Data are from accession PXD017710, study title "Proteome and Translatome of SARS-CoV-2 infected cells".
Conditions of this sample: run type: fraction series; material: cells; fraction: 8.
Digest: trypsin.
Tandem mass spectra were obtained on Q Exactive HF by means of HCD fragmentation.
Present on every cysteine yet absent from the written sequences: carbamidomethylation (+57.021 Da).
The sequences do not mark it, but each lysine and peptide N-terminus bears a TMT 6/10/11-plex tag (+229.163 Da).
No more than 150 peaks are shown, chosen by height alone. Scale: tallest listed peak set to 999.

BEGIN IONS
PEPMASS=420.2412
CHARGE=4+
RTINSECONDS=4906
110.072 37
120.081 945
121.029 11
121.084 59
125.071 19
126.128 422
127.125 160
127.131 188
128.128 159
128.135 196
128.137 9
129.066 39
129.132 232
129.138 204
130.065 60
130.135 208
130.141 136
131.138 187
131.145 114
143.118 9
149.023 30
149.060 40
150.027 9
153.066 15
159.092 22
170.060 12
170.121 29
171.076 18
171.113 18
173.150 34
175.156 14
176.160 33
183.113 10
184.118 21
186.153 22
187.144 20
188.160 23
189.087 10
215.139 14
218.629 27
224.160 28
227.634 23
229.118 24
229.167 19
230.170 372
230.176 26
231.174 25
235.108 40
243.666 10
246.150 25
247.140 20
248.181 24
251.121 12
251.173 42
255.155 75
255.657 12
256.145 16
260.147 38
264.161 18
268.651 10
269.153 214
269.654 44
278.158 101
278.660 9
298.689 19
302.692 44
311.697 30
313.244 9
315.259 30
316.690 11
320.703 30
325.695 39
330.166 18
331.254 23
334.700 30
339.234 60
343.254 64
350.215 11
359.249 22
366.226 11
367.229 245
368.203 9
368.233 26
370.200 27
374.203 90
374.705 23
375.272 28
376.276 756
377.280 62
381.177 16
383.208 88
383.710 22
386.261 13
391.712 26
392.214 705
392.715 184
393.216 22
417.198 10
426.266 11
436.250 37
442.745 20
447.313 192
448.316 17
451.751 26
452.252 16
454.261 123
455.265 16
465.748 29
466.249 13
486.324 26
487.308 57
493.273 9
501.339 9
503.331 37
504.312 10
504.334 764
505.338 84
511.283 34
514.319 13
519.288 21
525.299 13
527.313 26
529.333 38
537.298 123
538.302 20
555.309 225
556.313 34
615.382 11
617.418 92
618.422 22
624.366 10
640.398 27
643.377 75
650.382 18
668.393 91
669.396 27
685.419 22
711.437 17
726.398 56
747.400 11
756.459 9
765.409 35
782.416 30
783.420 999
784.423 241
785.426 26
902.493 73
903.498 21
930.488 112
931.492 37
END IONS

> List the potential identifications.
HSTLDFMLGAK [very strong, 99%]

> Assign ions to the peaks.
mz,ion
783.42,b5
120.08,immonium F
504.33,y3
376.28,y1
392.21,b5^2+
126.13,reporter
230.17,intact tag
367.23,b1
784.42,b5 13C
129.13,reporter
555.31,b3
269.15,b3-H2O^2+
130.14,reporter
129.14,reporter
128.14,reporter
447.31,y2
127.13,reporter
131.14,reporter
392.72,b5^2+ 13C
127.13,reporter
128.13,reporter
130.14,reporter
537.30,b3-H2O
454.26,b2
131.15,reporter
930.49,b6
278.16,b3^2+
617.42,y4
668.39,b4
383.21,b5-H2O^2+
505.34,y3 13C
902.49,a6
377.28,y1 13C
339.23,a1
121.08,immonium F 13C
487.31,y3-NH3
269.65,b3-H2O^2+ 13C
325.70,b4-H2O^2+
129.07,internal GA
931.49,b6 13C
110.07,immonium H
436.25,b2-H2O
765.41,b5-H2O
556.31,b3 13C
334.70,b4^2+
465.75,b6^2+
224.16,y2^2+
218.63,b2-H2O^2+
669.40,b4 13C
640.40,a4
486.32,y3-H2O
527.31,a3
785.43,b5 13C2
368.23,b1 13C
231.17,intact tag 13C
229.12,internal LD
227.63,b2^2+
383.71,b5-H2O^2+ 13C
359.25,y1-NH3
393.22,b5^2+ 13C2
618.42,y4 13C
903.50,a6 13C
184.12,b1^2+
187.14,internal TL-CO
538.30,b3-H2O 13C
650.38,b4-H2O
171.11,internal LG
330.17,internal TLD
171.08,internal ST-H2O
448.32,y2 13C
455.27,b2 13C
215.14,internal TL
466.25,b6^2+ 13C
426.27,a2
417.20,internal STLD
189.09,internal ST
143.12,internal LG-CO
278.66,b3^2+ 13C
128.14,reporter

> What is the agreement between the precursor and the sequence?
The calculated value is m/z 420.2404, and the resulting error is +1.9 ppm.

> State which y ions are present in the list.
y1, y2, y3 and y4.

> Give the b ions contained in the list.
b1, b2, b3, b4, b5 and b6.

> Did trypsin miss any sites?
None present.